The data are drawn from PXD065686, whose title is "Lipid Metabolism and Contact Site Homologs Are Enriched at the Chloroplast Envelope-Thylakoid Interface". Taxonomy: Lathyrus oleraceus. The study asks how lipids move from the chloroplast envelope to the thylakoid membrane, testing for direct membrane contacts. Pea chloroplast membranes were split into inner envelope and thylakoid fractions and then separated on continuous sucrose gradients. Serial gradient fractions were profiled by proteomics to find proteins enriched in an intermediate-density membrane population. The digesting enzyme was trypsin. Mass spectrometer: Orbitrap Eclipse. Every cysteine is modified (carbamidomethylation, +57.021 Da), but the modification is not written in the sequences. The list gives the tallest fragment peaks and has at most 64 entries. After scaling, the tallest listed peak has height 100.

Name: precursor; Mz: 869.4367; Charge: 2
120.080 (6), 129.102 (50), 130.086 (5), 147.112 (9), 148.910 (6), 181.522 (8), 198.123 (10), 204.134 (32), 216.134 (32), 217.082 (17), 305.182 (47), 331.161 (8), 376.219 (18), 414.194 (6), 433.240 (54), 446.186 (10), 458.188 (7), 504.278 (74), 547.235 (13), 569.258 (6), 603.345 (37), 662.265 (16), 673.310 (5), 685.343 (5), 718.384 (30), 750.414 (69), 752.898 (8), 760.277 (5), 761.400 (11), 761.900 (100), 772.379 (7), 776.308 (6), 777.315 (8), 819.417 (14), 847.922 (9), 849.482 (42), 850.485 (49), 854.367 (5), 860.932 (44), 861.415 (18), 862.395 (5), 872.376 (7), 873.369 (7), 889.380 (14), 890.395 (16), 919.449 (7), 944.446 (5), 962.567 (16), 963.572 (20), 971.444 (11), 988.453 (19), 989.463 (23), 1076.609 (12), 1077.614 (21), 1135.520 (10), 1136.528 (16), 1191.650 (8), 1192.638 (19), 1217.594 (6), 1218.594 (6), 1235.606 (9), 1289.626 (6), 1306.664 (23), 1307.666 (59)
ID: TDSKDDNLVFVAGATGK (0.99)
Calculated monoisotopic mass: 1736.8581 Da; Precursor mass error: +0.4 ppm; Bonds covered: 14 of 16; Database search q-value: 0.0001; Residues the ladder does not order: T1-D2, S3-K4
Peaks accounted for: {"147.11": "y1", "204.13": "y2", "305.18": "y3", "376.22": "y4", "433.24": "y5", "504.28": "y6", "603.35": "y7", "750.41": "y8", "849.48": "y9", "962.57": "y10", "1076.61": "y11", "1306.66": "y13", "761.40": "y15++", "217.08": "b2", "547.24": "b5", "662.27": "b6", "776.31": "b7", "889.38": "b8", "988.45": "b9", "1135.52": "b10", "129.10": "y1-H2O", "130.09": "y1-NH3", "1289.63": "y13-NH3", "414.19": "b4-H2O", "673.31": "b13-NH3++", "198.12": "SK-H2O internal", "216.13": "SK internal", "331.16": "DSK internal", "446.19": "DSKD internal", "458.19": "DDNL internal", "120.08": "F immonium", "989.46": "b9 M+1"}